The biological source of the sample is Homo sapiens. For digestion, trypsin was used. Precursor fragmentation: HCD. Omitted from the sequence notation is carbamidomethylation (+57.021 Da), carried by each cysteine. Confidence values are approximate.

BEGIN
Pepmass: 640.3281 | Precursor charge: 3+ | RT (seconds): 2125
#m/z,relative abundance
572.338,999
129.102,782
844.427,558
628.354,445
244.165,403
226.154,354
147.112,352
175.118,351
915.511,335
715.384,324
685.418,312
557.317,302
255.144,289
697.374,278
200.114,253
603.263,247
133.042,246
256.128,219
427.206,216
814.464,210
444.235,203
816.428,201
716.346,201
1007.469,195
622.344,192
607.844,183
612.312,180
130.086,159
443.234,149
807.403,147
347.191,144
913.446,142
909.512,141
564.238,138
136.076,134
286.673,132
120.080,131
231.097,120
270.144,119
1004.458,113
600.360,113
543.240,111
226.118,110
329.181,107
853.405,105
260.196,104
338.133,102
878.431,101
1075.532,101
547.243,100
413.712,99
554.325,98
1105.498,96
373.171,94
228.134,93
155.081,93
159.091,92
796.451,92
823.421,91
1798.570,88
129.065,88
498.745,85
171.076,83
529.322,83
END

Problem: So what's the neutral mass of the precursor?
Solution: The expression (m/z − 1.00728) × 3 evaluates to 1917.962 Da.

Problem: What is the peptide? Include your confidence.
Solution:
- (+43.01)-RPFLASECTELPKAEK [confident]

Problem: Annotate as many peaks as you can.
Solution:
- 120.080: immonium F
- 129.102: y1-H2O
- 130.086: y1-NH3
- 133.042: immonium C(cam)
- 147.112: y1
- 200.114: b1
- 226.154: internal PK
- 231.097: internal TE
- 286.673: y5++
- 329.181: y3-H2O
- 347.191: y3
- 413.712: b7-H2O++
- 427.206: b3-NH3
- 444.235: b3
- 529.322: a4
- 554.325: y5-H2O
- 557.317: b4
- 572.338: y5
- 600.360: a5
- 628.354: b5
- 685.418: y6
- 697.374: b6-H2O
- 715.384: b6
- 796.451: y7-H2O
- 814.464: y7
- 816.428: a7
- 844.427: b7
- 915.511: y8
- 1004.458: b8
- 1075.532: y9
- 1105.498: b9

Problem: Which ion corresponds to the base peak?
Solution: You are looking at y5 at m/z 572.338, which corresponds to the last 5 residues (PKAEK), charge 1+.

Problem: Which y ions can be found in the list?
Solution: y1, y3, y5, y6, y7, y8 and y9.